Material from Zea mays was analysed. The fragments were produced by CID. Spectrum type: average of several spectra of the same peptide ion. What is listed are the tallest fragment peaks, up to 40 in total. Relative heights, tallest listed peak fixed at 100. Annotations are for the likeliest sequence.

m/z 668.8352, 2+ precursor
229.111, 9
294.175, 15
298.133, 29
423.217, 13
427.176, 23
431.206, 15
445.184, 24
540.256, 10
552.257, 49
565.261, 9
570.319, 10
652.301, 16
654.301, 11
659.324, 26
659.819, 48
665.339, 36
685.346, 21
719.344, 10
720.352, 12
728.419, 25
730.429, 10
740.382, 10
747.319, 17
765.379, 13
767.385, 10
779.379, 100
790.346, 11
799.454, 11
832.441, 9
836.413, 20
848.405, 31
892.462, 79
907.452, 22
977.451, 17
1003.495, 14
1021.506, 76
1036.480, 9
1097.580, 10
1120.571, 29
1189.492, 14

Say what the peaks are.
y2 +FK 294.175, y3 +E 423.217, y4 +E 552.257, y5 +I 665.339, y6 +N 779.379, y7 +L 892.462, y8 +E 1021.506, y9 +V 1120.571, b4 445.184, y8-H2O 1003.495, b3-H2O 298.133, b4-H2O 427.176, b5-H2O 540.256, b6-H2O 654.301, b7-H2O 767.385, precursor-H2O++ 659.819, internal VE 229.111

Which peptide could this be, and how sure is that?
ESVELNIEEFK
Confidence: 99%